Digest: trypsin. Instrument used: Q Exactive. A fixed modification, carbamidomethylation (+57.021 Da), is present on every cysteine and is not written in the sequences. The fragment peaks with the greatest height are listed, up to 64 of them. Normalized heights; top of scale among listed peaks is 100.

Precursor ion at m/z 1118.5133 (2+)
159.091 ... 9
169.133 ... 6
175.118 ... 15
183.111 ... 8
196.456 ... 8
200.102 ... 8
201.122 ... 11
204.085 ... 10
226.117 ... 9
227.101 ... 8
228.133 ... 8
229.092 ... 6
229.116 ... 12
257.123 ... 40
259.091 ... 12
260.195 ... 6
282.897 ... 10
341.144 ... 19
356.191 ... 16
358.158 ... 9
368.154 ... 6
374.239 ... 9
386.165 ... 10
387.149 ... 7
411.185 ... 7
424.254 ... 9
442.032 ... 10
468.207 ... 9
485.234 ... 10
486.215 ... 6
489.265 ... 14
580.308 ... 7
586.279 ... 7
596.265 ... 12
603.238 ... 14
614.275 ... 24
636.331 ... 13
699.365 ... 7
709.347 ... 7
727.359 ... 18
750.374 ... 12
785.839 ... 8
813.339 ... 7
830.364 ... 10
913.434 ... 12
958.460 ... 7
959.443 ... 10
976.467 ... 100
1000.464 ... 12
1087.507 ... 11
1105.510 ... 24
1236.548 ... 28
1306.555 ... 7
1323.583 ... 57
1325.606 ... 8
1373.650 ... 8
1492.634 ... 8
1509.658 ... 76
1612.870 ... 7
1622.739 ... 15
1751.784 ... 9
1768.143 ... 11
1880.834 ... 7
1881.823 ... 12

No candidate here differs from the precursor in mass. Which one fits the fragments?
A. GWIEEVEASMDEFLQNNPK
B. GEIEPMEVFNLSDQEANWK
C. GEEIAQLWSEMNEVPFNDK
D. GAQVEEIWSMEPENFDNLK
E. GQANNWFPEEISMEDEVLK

D, i.e. GAQVEEIWSMEPENFDNLK. Per candidate, the matched b and y ions number 0 for A, 0 for B, 0 for C, 20 for D and 2 for E.

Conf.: near certain
Peak identities:
  260.195 y2
  374.239 y3
  489.265 y4
  636.331 y5
  750.374 y6
  976.467 y8
  1105.510 y9
  1236.548 y10
  1323.583 y11
  1509.658 y12
  1622.739 y13
  1751.784 y14
  1880.834 y15
  257.123 b3
  356.191 b4
  485.234 b5
  614.275 b6
  727.359 b7
  913.434 b8
  1000.464 b9
  958.460 y8-H2O
  959.443 y8-NH3
  1087.507 y9-H2O
  1306.555 y11-NH3
  1492.634 y12-NH3
  468.207 b5-NH3
  596.265 b6-H2O
  709.347 b7-H2O
  586.279 a6
  699.365 a7
  200.102 internal-AQ
  201.122 internal-VE-CO
  227.101 internal-EP
  228.133 internal-QV
  229.116 internal-VE
  259.091 internal-EE
  341.144 internal-PEN
  358.158 internal-VEE
  486.215 internal-QVEE
  603.238 internal-PENFD
  159.091 Imm-W
  1881.823 y15 isotope